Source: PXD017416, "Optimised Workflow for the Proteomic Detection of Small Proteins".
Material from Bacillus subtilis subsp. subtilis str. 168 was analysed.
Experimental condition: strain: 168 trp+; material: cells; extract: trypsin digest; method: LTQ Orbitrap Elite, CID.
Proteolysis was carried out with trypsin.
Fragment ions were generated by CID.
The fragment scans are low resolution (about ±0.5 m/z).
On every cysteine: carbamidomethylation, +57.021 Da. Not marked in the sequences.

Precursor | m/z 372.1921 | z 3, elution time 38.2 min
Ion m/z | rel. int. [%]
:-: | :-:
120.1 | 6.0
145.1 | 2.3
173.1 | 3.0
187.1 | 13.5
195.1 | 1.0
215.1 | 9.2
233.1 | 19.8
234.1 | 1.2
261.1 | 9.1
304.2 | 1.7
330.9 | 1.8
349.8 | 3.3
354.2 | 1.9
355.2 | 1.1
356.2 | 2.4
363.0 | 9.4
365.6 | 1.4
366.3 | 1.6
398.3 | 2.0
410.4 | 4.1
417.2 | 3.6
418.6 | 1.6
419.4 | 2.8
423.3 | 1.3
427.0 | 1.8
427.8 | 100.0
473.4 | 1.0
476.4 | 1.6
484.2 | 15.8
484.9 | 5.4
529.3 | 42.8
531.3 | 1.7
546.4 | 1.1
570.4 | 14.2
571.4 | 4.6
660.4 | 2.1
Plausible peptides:
  FLGHNELER (confidence 99%)
Modified residues: none; Molecular formula: C49H75N15O15
Ion assignments: 233.1 -> a2; 261.1 -> b2; 349.8 -> b6^2+; 417.2 -> y3; 427.8 -> y7^2+; 484.2 -> y8^2+; 529.3 -> y4-NH3; 660.4 -> y5